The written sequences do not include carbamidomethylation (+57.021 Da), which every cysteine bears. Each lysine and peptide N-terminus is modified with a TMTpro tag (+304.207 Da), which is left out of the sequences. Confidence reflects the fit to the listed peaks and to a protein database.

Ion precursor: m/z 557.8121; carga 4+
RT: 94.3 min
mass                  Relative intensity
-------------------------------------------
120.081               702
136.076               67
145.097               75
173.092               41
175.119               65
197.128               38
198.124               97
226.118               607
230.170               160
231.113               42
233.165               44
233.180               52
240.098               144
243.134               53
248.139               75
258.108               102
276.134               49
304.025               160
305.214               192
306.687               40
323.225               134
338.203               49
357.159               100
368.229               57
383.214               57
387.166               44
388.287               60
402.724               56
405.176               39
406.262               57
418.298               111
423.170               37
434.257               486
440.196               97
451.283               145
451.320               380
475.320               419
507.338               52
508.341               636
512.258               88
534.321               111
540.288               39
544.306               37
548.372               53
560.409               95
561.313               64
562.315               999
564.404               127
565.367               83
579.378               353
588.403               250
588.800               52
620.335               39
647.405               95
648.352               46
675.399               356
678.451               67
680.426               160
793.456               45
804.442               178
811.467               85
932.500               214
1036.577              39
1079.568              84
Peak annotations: 451.320 y1, 508.341 y2, 579.378 y3, 680.426 y4, 811.467 y5, 1036.577 y7, 434.257 b1, 562.315 b2, 675.399 b3, 804.442 b4, 932.500 b5, 1079.568 b6, 793.456 y5-H2O, 544.306 b2-H2O, 406.262 a1, 534.321 a2, 647.405 a3, 145.097 int(TA-CO), 173.092 int(TA), 198.124 int(PQ-CO), 226.118 int(PQ), 240.098 int(EQ-H2O), 243.134 int(IE), 248.139 int(QF-CO), 258.108 int(EQ), 276.134 int(QF), 357.159 int(PQM), 387.166 int(EQF-H2O), 405.176 int(EQF), 120.081 Imm-F, 305.214 intact tag
Ranking:
1. EQIEQFIPQMTAGK [99%]
Modified residues: only the fixed ones
Elemental formula: C87[13C]14H164N20[15N]4O29S
Precursor error: +1.1 ppm
Bonds covered: 12 of 13
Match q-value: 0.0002
Order not shown by the fragments: P8-Q9

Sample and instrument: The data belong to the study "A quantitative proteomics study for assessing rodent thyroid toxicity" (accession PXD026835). This one is from Rattus norvegicus. Conditions of this sample: strain: Wistar (RjHan:WI), male; material: liver; fraction: 1. Digest: trypsin. These are HCD spectra acquired on Q Exactive HF.